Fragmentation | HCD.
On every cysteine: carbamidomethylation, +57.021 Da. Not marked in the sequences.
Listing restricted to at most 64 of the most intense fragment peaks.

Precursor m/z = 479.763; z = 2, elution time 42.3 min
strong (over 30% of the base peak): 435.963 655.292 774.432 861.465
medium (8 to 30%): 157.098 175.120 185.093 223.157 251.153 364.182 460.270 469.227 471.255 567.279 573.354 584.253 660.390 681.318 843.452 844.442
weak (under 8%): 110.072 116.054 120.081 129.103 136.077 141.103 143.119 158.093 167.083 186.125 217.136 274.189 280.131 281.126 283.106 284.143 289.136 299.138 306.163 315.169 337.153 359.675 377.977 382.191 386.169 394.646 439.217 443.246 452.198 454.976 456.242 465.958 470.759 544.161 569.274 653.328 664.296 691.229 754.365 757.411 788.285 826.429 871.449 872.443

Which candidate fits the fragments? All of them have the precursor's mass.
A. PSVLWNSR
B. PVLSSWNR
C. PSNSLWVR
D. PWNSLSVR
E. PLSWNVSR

Candidate C, PSNSLWVR. For the b and y ions, the match counts are 4 for A, 2 for B, 10 for C, 4 for D and 2 for E.

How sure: 0.99
Peak identities: 175.120 y1; 274.189 y2; 460.270 y3; 573.354 y4; 660.390 y5; 774.432 y6; 861.465 y7; 185.093 b2; 299.138 b3; 386.169 b4; 158.093 y1-NH3; 443.246 y3-NH3; 757.411 y6-NH3; 843.452 y7-H2O; 844.442 y7-NH3; 167.083 b2-H2O; 281.126 b3-H2O; 157.098 a2; 470.759 prec-H2O^2; 315.169 internal NSL